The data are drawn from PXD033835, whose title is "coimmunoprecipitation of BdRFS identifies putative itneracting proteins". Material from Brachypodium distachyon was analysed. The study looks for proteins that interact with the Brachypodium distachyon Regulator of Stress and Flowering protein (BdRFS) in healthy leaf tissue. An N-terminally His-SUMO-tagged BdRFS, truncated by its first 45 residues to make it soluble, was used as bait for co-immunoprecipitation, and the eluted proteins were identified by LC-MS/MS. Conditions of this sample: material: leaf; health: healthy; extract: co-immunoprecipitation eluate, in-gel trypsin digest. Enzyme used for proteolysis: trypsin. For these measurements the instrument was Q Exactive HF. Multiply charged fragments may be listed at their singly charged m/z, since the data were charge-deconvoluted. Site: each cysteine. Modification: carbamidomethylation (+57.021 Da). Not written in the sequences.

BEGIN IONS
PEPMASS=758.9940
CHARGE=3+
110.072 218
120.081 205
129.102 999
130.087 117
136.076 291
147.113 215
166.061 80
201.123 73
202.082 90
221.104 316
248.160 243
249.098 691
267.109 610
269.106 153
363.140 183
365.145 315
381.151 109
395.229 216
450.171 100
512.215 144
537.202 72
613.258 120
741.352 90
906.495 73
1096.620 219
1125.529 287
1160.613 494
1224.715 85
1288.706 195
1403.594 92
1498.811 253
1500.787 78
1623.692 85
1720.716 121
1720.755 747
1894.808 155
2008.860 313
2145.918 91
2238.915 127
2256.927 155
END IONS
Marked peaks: y1 +K 147.113 | y8 1125.529 | y12 1623.692 | y13 +P 1720.755 | y15 +SS 1894.808 | y16 +N 2008.860 | y17 +H 2145.918 | b2 +EH 267.109 | b3 +N 381.151 | y1-18 129.102 | y1-17 130.087 | b2-18 249.098 | b3-18 363.140 | b4-18 450.171 | b5-18 537.202 | b5-18^2 269.106 | internal NS 202.082 | imm. H 110.072 | imm. Y 136.076
Hits:
1) EHNSSPGYYDGRYWT(-18.01)M(+15.99)WK - less likely, 25%